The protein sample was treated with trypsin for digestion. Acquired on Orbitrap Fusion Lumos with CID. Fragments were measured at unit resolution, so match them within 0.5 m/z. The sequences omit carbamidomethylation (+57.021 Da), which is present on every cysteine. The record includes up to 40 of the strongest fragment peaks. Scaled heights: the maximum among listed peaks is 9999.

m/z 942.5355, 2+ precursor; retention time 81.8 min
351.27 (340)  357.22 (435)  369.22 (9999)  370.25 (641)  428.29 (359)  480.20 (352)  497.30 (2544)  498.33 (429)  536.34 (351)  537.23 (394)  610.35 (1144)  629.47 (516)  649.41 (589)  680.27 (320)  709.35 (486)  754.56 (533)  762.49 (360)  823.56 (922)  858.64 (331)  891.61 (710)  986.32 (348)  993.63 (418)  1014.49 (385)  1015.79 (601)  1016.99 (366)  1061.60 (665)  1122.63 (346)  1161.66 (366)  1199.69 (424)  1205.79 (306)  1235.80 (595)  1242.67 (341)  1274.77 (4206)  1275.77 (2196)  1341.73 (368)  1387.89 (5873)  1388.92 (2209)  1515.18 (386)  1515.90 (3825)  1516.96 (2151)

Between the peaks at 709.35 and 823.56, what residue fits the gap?
The gap equals 114.21 and corresponds to asparagine (N), which has a residue mass of 114.04.

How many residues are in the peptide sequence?
The peptide has 17 residues.

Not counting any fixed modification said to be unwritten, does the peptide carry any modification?
Yes. Modification list: cyclisation to pyroglutamate on the N-terminus.

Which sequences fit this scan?
(pyro)-QPDVLIIEGLNVLQPPR (confident, 99%)

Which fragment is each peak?
369.22: y3 | 497.30: y4 | 610.35: y5 | 709.35: y6 | 823.56: y7 | 993.63: y9 | 1122.63: y10 | 1235.80: y11 | 536.34: b5 | 649.41: b6 | 762.49: b7 | 891.61: b8 | 1061.60: b10 | 1274.77: b12 | 1387.89: b13 | 1515.90: b14 | 351.27: y3-H2O | 480.20: y4-NH3 | 370.25: y3 13C | 498.33: y4 13C | 1275.77: b12 13C | 1388.92: b13 13C | 1516.96: b14 13C

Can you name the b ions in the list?
b5, b6, b7, b8, b10, b12, b13 and b14.